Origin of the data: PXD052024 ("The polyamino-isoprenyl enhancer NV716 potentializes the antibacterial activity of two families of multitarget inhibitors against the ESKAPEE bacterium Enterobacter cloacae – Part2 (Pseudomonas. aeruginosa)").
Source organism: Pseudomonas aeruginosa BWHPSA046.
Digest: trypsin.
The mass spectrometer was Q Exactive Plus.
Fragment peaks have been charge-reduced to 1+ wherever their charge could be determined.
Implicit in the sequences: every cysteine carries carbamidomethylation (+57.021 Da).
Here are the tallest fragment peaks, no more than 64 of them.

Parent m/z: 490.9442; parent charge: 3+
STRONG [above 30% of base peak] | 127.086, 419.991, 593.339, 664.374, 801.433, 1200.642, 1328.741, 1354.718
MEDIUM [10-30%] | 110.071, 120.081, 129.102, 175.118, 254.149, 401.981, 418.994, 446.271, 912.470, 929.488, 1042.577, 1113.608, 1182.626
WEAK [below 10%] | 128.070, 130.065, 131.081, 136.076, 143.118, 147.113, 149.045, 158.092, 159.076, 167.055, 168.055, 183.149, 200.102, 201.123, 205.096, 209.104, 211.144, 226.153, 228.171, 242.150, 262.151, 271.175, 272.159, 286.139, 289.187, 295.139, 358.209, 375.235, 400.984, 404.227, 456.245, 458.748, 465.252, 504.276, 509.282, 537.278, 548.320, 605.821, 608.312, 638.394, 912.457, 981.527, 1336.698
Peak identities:
y(1) +R	175.118
y(2) +S	262.151
y(3) +L	375.235
y(4) +A	446.271
y(5) +F	593.339
y(6) +A	664.374
y(7) +H	801.433
y(8) +Q	929.488
y(8)(2+)	465.252
y(9) +L	1042.577
y(10) +A	1113.608
y(11) +S	1200.642
b(2) +VK(carb)	271.175
b(3) +S	358.209
b(7)(2+)	404.227
y(1)-NH3	158.092
y(8)-NH3	912.470
y(8)-H2O(2+)	456.245
y(11)-H2O	1182.626
y(12)-NH3	1354.718
b(2)-NH3	254.149
b(2)-H2O(2+)	127.086
b(9)-H2O(2+)	504.276
SA-CO internal	131.081
SA internal	159.076
LS internal	201.123
HA internal	209.104
LQ internal	242.150
SAL internal	272.159
immonium H	110.071
immonium F	120.081
Proposed peptides: {"VK(carb)SALQHAFALSR": "90%"}
Molecular formula: C65H107N21O18 | Monoisotopic mass: 1469.8103 Da | Precursor error: +0.3 ppm | Share of listed intensity explained: 65% | Measured neutral mass: 1469.811 Da | Stretches of unproven order: V1-K2